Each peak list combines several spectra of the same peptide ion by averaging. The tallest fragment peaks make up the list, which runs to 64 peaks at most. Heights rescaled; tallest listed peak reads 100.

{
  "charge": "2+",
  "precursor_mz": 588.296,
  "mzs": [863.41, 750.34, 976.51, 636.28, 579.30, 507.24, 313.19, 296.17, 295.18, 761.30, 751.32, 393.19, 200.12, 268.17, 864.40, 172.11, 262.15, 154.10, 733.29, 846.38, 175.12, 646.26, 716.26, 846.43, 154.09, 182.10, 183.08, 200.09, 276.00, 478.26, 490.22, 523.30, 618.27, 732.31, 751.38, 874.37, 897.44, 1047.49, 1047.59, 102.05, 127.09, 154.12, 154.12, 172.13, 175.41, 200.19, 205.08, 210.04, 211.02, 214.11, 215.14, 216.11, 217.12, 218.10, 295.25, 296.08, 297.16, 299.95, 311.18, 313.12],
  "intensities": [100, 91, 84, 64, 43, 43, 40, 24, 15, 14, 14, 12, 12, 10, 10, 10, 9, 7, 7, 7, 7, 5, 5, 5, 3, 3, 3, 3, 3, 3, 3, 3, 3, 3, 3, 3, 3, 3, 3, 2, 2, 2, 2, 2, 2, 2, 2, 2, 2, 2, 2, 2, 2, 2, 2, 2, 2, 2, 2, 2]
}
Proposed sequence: QAILNENMSR
Estimated confidence: 0.99
Modifications: none | Calculated monoisotopic mass: 1174.5765 Da | Intensity explained: 81% | Backbone bonds with an ion: 8 of 9
Fragment matches:
* 863.41 = y7
* 750.34 = y6
* 976.51 = y8
* 636.28 = y5
* 579.30 = precursor-H2O(2+)
* 507.24 = y4
* 313.19 = b3
* 296.17 = b3-NH3
* 295.18 = b3-H2O
* 393.19 = y3
* 864.40 = y7 isotope
* 172.11 = a2
* 262.15 = y2
* 733.29 = y6-NH3
* 846.38 = y7-NH3
* 175.12 = y1
* 183.08 = b2-NH3
* 490.22 = y4-NH3
* 523.30 = b5-NH3
* 618.27 = y5-H2O
* 732.31 = y6-H2O
* 897.44 = b8-NH3
* 102.05 = immonium E
* 297.16 = b3-NH3 isotope

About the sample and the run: The sample was taken from Zea mays. Fragmentation used: CID.